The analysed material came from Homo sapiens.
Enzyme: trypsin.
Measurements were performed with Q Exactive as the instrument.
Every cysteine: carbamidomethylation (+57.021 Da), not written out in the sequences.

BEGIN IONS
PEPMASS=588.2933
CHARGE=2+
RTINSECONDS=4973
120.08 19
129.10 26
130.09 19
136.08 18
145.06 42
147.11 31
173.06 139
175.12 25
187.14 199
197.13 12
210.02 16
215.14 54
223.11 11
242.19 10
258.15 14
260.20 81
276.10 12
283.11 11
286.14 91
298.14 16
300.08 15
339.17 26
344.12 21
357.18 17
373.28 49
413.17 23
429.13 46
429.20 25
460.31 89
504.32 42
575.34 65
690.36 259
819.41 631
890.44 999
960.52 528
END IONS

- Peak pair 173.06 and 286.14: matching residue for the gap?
  The step is 113.08; leucine or isoleucine (L/I) has residue mass 113.08 and matches it.

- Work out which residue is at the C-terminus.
  K, that is, lysine.

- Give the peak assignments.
  y1 +K (147.11); y2 +L (260.20); y3 +I (373.28); y4 +S (460.31); y5 +D (575.34); y6 +D (690.36); y7 +E (819.41); y8 +A (890.44); b1 +(carb)-E (173.06); b2 +L (286.14); b3 +A (357.18); y1-18 (129.10); y1-17 (130.09); y2-18 (242.19); b3-18 (339.17); a1 (145.06); a2 (258.15)

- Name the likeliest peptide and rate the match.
  (carb)-ELAEDDSILK
Conf.: 0.90

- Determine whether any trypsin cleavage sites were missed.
  It has none.

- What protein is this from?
  ATP synthase F(0) complex subunit e, mitochondrial (ATP5ME, P56385), residues 60 to 69.

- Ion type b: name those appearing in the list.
  b1, b2 and b3.

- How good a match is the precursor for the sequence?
  With a calculated m/z of 588.2932, the error comes to +0.3 ppm.